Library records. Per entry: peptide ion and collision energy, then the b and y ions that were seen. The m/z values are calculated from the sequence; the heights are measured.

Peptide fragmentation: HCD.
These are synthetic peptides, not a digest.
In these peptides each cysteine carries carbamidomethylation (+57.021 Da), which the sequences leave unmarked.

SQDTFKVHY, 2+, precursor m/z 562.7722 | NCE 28
182.081 <100.0> [y1]
216.098 <42.0> [b2]
319.140 <27.0> [y2]
331.125 <9.0> [b3]
397.713 <11.0> [y6++]
418.208 <9.0> [y3]
432.173 <5.0> [b4]
455.227 <12.0> [y7++]
472.235 <42.0> [b8++]
519.256 <6.0> [y8++]
546.303 <11.0> [y4]
693.372 <13.0> [y5]
794.420 <22.0> [y6]
806.404 <15.0> [b7]
909.446 <62.0> [y7]
943.463 <17.0> [b8]

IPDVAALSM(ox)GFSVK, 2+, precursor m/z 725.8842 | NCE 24
147.113 <7.0> [y1]
211.144 <9.0> [b2]
246.181 <3.0> [y2]
326.171 <15.0> [b3]
333.213 <9.0> [y3]
425.239 <21.0> [b4]
480.282 <2.0> [y4]
496.277 <15.0> [b5]
537.303 <5.0> [y5]
567.314 <20.0> [b6]
669.342 <100.0> [y13++]
680.398 <10.0> [b7]
684.339 <6.0> [y6]
767.430 <1.0> [b8]
771.371 <29.0> [y7]
884.455 <19.0> [y8]
914.465 <1.0> [b9]
955.492 <26.0> [y9]
971.487 <1.0> [b10]
1026.529 <31.0> [y10]
1118.555 <2.0> [b11]
1125.597 <7.0> [y11]
1240.624 <13.0> [y12]
1304.656 <1.0> [b13]
1337.677 <5.0> [y13]

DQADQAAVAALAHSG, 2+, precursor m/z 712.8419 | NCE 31
244.093 <100.0> [b2]
300.130 <35.0> [y3]
315.130 <37.0> [b3]
371.167 <20.0> [y4]
430.157 <17.0> [b4]
484.251 <17.0> [y5]
555.289 <18.0> [y6]
558.215 <7.0> [b5]
626.326 <42.0> [y7]
629.253 <13.0> [b6]
700.290 <9.0> [b7]
725.394 <25.0> [y8]
796.431 <39.0> [y9]
799.358 <5.0> [b8]
867.468 <28.0> [y10]
870.395 <2.0> [b9]
995.527 <11.0> [y11]
1110.554 <19.0> [y12]
1181.591 <21.0> [y13]

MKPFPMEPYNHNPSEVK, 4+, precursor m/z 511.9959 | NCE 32
147.113 <18.0> [y1]
246.181 <25.0> [y2]
260.143 <5.0> [b2]
280.158 <4.0> [y5++]
301.162 <8.0> [b5++]
357.195 <6.0> [b3]
366.682 <2.0> [b6++]
375.224 <2.0> [y3]
395.528 <14.0> [y10+++]
405.709 <4.0> [y7++]
431.204 <4.0> [b7++]
462.256 <3.0> [y4]
462.730 <8.0> [y8++]
504.264 <9.0> [b4]
514.573 <5.0> [y13+++]
544.262 <15.0> [y9++]
559.309 <33.0> [y5]
592.788 <100.0> [y10++]
601.317 <7.0> [b5]
618.283 <2.0> [b10++]
638.645 <3.0> [y16+++]
657.310 <5.0> [y11++]
673.352 <15.0> [y6]
722.830 <5.0> [y12++]
732.357 <10.0> [b6]
771.356 <11.0> [y13++]
810.410 <9.0> [y7]
844.891 <1.0> [y14++]
861.400 <2.0> [b7]
924.453 <12.0> [y8]
1087.517 <4.0> [y9]
1184.569 <3.0> [y10]

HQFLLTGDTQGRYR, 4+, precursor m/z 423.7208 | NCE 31
175.119 <14.0> [y1]
266.125 <29.0> [b2]
276.156 <1.0> [y4++]
320.184 <1.0> [b5++]
338.182 <5.0> [y2]
340.185 <3.0> [y5++]
390.709 <59.0> [y6++]
413.193 <48.0> [b3]
448.223 <15.0> [y7++]
476.733 <63.0> [y8++]
507.256 <4.0> [b9++]
526.277 <42.0> [b4]
527.257 <100.0> [y9++]
551.305 <1.0> [y4]
583.799 <18.0> [y10++]
639.361 <7.0> [b5]

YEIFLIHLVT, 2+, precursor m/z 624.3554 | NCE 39
110.071 <42.0> [H immonium]
120.066 <7.0> [y1]
219.134 <2.0> [y2]
293.113 <100.0> [b2]
406.197 <9.0> [b3]
458.750 <1.0> [b7++]
469.277 <16.0> [y4]
553.266 <3.0> [b4]
582.361 <2.0> [y5]
666.350 <3.0> [b5]
695.445 <3.0> [y6]
842.513 <2.0> [y7]
916.493 <2.0> [b7]